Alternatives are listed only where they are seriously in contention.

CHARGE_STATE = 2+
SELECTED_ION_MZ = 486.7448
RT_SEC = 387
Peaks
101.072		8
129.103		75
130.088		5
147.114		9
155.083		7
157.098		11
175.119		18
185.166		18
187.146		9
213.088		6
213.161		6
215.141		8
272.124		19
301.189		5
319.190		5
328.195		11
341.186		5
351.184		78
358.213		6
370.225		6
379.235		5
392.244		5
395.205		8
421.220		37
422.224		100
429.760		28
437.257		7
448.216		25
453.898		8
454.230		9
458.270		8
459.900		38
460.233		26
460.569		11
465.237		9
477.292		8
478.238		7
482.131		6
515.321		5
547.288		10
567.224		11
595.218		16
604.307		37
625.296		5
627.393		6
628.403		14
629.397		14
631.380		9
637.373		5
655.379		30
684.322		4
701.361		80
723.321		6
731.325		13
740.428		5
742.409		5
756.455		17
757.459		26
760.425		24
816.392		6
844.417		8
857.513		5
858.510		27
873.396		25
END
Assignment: VGDPGVSGER (near certain, 99%)
PTMs: none
Molecular formula: C39H65N13O16
Intensity explained: 34%
Bonds covered: 6 of 9
Organism: Acididesulfobacillus acetoxydans
Precursor neutral mass: 971.475 Da
Peak identities: 701.361 [y7], 351.184 [y7++], 129.103 [a2], 604.307 [y6], 448.216 [y4], 272.124 [b3], 175.119 [y1], 157.098 [b2], 547.288 [y5], 816.392 [y8]

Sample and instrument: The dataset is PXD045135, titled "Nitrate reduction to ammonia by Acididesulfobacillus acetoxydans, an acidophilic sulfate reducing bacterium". Sampled organism(s): Acididesulfobacillus acetoxydans. Cells sonicated, proteins reduced, alkylated, captured by protein aggregation capture, trypsin digested, C8 cleanup; nanoLC EASY-nLC1000 C18 50 min gradient, Orbitrap Exploris 480 DDA, MaxQuant LFQ. Sample details: strain: DSM 29876; material: cells; medium: anoxic basal medium with glycerol and yeast extract; time: mid-exponential phase; treatment: sulfate as electron acceptor (20 mM sulfate). Protease used: trypsin. The instrument in this experiment was Orbitrap Exploris 480; ions were fragmented by HCD.